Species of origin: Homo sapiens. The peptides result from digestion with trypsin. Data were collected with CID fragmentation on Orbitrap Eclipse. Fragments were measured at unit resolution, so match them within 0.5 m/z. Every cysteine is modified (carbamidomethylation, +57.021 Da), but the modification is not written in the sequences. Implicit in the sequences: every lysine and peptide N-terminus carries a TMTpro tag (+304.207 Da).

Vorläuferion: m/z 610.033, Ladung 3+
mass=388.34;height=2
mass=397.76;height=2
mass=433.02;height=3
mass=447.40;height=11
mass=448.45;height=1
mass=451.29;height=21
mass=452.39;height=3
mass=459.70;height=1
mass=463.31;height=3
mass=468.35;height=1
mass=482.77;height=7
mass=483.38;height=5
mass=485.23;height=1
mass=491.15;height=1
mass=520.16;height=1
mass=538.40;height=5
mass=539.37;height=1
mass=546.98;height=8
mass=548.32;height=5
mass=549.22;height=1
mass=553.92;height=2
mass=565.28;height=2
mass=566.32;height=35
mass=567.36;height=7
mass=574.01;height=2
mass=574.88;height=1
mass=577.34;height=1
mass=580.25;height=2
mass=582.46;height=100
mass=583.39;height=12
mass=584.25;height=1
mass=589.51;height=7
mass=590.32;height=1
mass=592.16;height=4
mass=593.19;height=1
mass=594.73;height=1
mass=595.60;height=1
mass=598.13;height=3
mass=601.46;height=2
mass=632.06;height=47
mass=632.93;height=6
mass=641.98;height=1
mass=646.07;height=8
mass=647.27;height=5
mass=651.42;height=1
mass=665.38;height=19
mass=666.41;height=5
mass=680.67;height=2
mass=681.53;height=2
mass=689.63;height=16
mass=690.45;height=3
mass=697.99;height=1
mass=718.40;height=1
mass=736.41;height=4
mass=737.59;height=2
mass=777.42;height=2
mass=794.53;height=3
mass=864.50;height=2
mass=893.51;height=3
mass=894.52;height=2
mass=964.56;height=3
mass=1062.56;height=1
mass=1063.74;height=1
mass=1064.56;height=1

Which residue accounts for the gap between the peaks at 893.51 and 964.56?
A residue mass of 71.04, that of alanine (A), matches the observed gap of 71.05.

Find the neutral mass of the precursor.
Using (m/z − 1.00728) × 3, the mass is 1827.077 Da.

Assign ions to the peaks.
451.29	y1 +K
566.32	y2 +D
665.38	y3 +V
736.41	y4 +A
433.02	y5^2 +Q
794.53	b4
893.51	b5 +V
447.40	b5^2
964.56	b6 +A
482.77	b6^2
546.98	b7^2 +Q
582.46	b8^2 +A
632.06	b9^2 +V
689.63	b10^2 +D
548.32	y2-H2O
549.22	y2-H2O M+1
567.36	y2 M+1
666.41	y3 M+1
737.59	y4 M+1
894.52	b5 M+1

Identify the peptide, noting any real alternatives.
FQTLVAQAVDK, probability 0.99